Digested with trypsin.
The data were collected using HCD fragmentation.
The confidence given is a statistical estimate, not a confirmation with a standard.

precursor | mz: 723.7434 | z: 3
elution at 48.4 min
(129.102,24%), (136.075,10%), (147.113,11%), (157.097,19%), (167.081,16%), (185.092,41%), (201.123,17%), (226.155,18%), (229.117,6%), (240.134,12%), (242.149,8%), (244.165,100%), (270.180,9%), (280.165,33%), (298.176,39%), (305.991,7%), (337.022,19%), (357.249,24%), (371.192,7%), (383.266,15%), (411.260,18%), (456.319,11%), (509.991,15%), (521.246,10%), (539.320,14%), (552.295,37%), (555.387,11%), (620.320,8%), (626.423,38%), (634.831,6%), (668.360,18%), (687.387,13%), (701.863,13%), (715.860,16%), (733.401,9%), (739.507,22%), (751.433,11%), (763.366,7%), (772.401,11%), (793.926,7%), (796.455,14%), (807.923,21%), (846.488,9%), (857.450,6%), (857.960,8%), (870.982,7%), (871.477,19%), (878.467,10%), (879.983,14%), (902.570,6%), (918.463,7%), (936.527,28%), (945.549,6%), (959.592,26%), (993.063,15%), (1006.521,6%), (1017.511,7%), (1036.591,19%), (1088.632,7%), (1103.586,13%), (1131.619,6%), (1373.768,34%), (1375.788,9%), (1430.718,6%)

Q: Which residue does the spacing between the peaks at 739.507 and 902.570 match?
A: The two peaks differ by 163.063; this matches tyrosine (Y), residue mass 163.063.

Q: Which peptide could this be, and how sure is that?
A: PSILQEKPSTEGYIAVVLPK
Assignment confidence: 0.99

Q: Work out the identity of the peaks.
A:
y1-H2O 129.102
immonium Y 136.075
y1 147.113
a2 157.097
b2-H2O 167.081
b2 185.092
SI internal 201.123
y2-H2O 226.155
LQ internal 242.149
y2 244.165
a3 270.180
b3-H2O 280.165
b3 298.176
y3 357.249
LQE internal 371.192
a4 383.266
b4 411.260
y4 456.319
b5 539.320
y5 555.387
y6 626.423
b6 668.360
y13(2+) 687.387
b13(2+) 715.860
y7 739.507
y14(2+) 751.433
b14(2+) 772.401
b7 796.455
b15(2+) 807.923
b16(2+) 857.450
y16-H2O(2+) 870.982
y16-NH3(2+) 871.477
y16(2+) 879.983
y8 902.570
y17(2+) 936.527
y9 959.592
y18(2+) 993.063
y19(2+) 1036.591
y10 1088.632
y13 1373.768
b13 1430.718

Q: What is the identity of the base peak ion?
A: Identity of m/z 244.165: y2 - the last 2 residues (PK), charge 1+.

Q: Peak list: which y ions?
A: y1, y2, y3, y4, y5, y6, y7, y8, y9, y10, y13, y14, y16, y17, y18 and y19.